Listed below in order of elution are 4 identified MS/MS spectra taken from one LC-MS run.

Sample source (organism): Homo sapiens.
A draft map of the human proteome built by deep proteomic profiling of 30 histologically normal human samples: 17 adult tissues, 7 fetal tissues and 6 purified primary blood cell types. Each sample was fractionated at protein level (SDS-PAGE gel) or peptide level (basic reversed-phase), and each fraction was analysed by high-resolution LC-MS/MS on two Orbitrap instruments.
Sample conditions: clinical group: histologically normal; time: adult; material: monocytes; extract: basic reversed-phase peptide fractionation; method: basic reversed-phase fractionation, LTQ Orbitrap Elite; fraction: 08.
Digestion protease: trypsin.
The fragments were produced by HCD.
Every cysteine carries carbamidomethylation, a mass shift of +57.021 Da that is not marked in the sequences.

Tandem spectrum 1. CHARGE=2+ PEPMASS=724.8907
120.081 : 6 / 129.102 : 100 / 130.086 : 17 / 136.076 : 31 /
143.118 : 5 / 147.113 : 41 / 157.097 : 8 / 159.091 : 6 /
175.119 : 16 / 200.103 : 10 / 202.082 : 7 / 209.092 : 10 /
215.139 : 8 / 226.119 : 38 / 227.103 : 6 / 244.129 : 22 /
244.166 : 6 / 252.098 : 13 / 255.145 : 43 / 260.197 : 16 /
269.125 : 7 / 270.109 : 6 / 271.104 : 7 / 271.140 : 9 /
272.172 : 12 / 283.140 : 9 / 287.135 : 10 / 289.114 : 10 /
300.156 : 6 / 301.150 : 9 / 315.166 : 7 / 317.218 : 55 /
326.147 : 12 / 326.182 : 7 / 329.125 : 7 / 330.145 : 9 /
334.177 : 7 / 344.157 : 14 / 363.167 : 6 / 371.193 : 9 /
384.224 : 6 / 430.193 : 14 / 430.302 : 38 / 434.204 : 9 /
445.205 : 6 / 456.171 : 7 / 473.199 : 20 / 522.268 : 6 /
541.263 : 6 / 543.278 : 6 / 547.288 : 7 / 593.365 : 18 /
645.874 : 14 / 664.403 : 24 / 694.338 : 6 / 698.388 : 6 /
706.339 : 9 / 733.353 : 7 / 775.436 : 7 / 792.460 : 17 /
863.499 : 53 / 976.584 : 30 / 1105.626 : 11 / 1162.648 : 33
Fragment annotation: 147.113 (y1 +K), 260.197 (y2 +L), 317.218 (y3 +G), 430.302 (y4 +I), 593.365 (y5 +Y), 664.403 (y6 +A), 792.460 (y7 +Q), 863.499 (y8 +A), 976.584 (y9 +I), 1105.626 (y10 +E), 1162.648 (y11 +G), 645.874 (y12++ +K), 287.135 (b2 +(carb)-DK), 344.157 (b3 +G), 473.199 (b4 +E), 129.102 (y1-H2O), 130.086 (y1-NH3), 775.436 (y7-NH3), 269.125 (b2-H2O), 270.109 (b2-NH3), 326.147 (b3-H2O), 456.171 (b4-NH3), 445.205 (a4), 200.103 (internal-AQ), 271.140 (internal-AQA), 300.156 (internal-GEI), 315.166 (internal-KGE), 334.177 (internal-YIG), 363.167 (internal-QAY), 371.193 (internal-GEIA), 384.224 (internal-IAQA), 434.204 (internal-AQAY), 136.076 (imm. Y)
Call: (carb)-DKGEIAQAYIGLK, probability 99%
PTMs: carbamylation on the N-terminus
Bond coverage: 12 of 12
Source protein: Unconventional myosin-Va (MYO5A, Q9Y4I1)
Neutral mass: 1447.767 Da

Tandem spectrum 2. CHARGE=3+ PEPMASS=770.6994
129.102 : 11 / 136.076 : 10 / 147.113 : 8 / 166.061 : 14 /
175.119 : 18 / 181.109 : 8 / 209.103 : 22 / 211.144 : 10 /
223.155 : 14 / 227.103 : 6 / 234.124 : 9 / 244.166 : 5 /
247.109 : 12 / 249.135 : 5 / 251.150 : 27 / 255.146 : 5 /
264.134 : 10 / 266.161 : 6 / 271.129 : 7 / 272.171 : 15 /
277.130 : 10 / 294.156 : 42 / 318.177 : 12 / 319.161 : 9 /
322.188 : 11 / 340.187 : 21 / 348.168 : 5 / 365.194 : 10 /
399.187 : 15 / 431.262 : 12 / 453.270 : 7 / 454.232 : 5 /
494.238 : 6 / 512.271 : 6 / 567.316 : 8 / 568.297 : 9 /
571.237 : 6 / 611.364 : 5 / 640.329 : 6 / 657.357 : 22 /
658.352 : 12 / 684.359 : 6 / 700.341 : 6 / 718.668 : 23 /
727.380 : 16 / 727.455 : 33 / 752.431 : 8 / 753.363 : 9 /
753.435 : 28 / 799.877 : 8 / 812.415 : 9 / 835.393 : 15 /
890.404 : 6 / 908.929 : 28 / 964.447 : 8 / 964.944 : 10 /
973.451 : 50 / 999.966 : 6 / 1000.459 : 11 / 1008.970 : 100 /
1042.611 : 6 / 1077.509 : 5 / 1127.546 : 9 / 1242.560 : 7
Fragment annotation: 175.119 (y1 +R), 272.171 (y2 +P), 684.359 (y5 +FHQ), 812.415 (y6 +Q), 1127.546 (y8 +WE), 1242.560 (y9 +D), 799.877 (y12++ +AER), 835.393 (y13++ +A), 908.929 (y14++ +F), 973.451 (y15++ +E), 1008.970 (y16++ +A), 1077.509 (y17++ +H), 718.668 (y17+++), 294.156 (b2 +(carb)-LH), 365.194 (b3 +A), 494.238 (b4 +E), 255.146 (y2-NH3), 964.447 (y15-H2O++), 964.944 (y15-NH3++), 999.966 (y16-H2O++), 1000.459 (y16-NH3++), 129.102 (a1), 266.161 (a2), 181.109 (internal-HA-CO), 209.103 (internal-HA)
Call: (carb)-LHAEFAAERDWEQFHQPR, probability 99%
PTMs: carbamylation on the N-terminus
Bond coverage: 12 of 17
Source protein: dCTP pyrophosphatase 1 (DCTPP1, Q9H773)
Neutral mass: 2309.076 Da

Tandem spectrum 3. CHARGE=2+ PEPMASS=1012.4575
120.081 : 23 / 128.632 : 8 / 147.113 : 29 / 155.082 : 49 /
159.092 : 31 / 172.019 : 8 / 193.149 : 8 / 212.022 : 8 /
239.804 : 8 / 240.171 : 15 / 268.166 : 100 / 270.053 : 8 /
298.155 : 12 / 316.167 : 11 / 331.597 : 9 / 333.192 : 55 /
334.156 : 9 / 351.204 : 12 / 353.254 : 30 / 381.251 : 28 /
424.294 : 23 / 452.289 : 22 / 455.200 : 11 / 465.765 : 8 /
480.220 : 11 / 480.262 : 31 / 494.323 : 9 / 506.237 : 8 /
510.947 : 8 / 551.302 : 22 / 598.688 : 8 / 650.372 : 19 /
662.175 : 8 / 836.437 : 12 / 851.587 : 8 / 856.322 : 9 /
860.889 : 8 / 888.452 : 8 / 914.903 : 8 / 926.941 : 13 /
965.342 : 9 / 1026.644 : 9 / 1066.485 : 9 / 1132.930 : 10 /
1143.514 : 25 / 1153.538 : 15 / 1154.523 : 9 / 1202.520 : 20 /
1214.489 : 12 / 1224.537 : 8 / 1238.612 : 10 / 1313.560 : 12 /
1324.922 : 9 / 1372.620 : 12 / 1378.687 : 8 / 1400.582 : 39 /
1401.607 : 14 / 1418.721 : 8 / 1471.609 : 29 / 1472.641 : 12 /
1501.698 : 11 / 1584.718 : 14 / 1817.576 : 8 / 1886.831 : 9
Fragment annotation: 147.113 (y1 +K), 333.192 (y2 +W), 480.262 (y3 +F), 551.302 (y4 +A), 650.372 (y5 +V), 836.437 (y7 +GE), 1066.485 (y9 +DD), 1153.538 (y10 +S), 1313.560 (y11 +C), 1400.582 (y12 +S), 1471.609 (y13 +A), 1584.718 (y14 +L), 316.167 (y2-NH3), 268.166 (internal-PGL), 381.251 (internal-PGLL), 452.289 (internal-PGLLA), 120.081 (imm. F), 159.092 (imm. W)
Call: (carb)-EPGLLASCSDDGEVAFWK, probability 99%
PTMs: carbamylation on the N-terminus
Bond coverage: 12 of 17
Source protein: Probable cytosolic iron-sulfur protein assembly protein CIAO1 (CIAO1, O76071)
Neutral mass: 2022.900 Da

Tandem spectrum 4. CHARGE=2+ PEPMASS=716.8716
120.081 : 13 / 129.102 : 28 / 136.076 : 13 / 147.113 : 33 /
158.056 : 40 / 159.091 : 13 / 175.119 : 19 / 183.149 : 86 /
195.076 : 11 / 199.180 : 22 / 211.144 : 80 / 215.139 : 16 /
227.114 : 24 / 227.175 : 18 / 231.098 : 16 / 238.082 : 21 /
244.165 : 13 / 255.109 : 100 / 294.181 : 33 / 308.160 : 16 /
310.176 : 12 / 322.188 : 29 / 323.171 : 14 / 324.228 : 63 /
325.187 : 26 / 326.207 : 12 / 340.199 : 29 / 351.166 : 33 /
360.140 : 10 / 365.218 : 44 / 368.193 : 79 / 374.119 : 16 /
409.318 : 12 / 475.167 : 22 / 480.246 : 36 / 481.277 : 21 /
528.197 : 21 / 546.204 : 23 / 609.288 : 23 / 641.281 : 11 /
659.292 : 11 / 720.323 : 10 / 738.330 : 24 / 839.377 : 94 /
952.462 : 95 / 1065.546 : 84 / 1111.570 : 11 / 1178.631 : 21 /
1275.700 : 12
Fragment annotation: 147.113 (y1 +K), 294.181 (y2 +F), 365.218 (y3 +A), 480.246 (y4 +D), 609.288 (y5 +E), 738.330 (y6 +E), 839.377 (y7 +T), 952.462 (y8 +I), 1065.546 (y9 +L), 1178.631 (y10 +L), 158.056 (b1 +(carb)-N), 255.109 (b2 +P), 368.193 (b3 +L), 481.277 (b4 +L), 129.102 (y1-H2O), 720.323 (y6-H2O), 238.082 (b2-NH3), 351.166 (b3-NH3), 227.114 (a2), 340.199 (a3), 183.149 (internal-PL-CO), 199.180 (internal-LL-CO), 211.144 (internal-PL), 215.139 (internal-IT), 227.175 (internal-LL), 231.098 (internal-TE), 324.228 (internal-PLL), 360.140 (internal-TEE), 374.119 (internal-EED), 475.167 (internal-TEED), 120.081 (imm. F)
Call: (carb)-NPLLITEEDAFK, probability 99%
PTMs: carbamylation on the N-terminus
Bond coverage: 11 of 11
Source protein: Switch-associated protein 70 (SWAP70, Q9UH65)
Neutral mass: 1431.729 Da